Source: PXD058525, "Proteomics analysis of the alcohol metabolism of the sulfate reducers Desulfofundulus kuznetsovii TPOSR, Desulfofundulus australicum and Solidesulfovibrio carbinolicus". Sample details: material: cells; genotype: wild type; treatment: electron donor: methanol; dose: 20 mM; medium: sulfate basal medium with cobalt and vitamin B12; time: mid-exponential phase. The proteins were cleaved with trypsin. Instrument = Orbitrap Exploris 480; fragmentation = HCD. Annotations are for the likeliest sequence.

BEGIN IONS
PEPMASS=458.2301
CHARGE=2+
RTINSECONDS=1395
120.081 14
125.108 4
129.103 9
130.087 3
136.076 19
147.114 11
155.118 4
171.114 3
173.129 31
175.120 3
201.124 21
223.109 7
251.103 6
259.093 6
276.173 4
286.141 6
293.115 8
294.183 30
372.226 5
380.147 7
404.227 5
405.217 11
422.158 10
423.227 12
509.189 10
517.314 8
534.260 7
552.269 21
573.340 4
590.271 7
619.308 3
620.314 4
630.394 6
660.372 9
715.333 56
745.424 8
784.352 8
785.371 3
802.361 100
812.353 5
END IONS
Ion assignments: 147.11 (y1 +K), 294.18 (y2 +F), 423.23 (y3 +E), 552.27 (y4 +E), 715.33 (y5 +Y), 802.36 (y6 +S), 201.12 (b2 +LS), 129.10 (y1-H2O), 130.09 (y1-NH3), 276.17 (y2-H2O), 405.22 (y3-H2O), 534.26 (y4-H2O), 784.35 (y6-H2O), 173.13 (a2), 223.11 (internal SY-CO), 251.10 (internal SY), 259.09 (internal EE), 293.12 (internal YE), 380.15 (internal SYE), 422.16 (internal YEE), 509.19 (internal SYEE), 120.08 (immonium F), 136.08 (immonium Y)
Best hit: LSYEEFK 99%
Modified residues: none
Mass error: +7.7 ppm
Explained intensity: 82%
Bond coverage: 6 of 6
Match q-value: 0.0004
Protein: Sulfide/dihydroorotate dehydrogenase-like FAD/NAD-binding protein (C3Y92_04745, A0A4P6HHU1)
Observed mass: 914.446 Da